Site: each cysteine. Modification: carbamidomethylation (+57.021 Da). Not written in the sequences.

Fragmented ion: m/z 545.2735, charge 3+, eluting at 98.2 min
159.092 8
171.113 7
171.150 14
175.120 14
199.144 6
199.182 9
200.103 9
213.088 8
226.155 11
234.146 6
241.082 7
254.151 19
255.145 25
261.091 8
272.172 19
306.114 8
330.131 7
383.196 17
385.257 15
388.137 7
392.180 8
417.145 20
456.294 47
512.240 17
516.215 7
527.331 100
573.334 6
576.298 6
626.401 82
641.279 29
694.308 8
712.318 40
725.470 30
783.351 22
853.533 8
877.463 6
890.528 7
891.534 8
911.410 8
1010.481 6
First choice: (+42.01)-DMQVLQSTLNVESK (0.35); else something unlisted (0.65)
Ion assignments:
ion	m/z
y2	234.15
a2	261.09
b3	417.15
b4	516.22
y5	576.30
y8	877.46

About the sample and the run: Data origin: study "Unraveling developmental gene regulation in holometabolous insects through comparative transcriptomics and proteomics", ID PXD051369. This one is from Bombyx mori. Sample details: material: whole animal; time: egg, freshly laid (white); stage: egg. Protein cleavage by trypsin. Acquisition details: instrument Orbitrap Exploris 480, fragmentation HCD.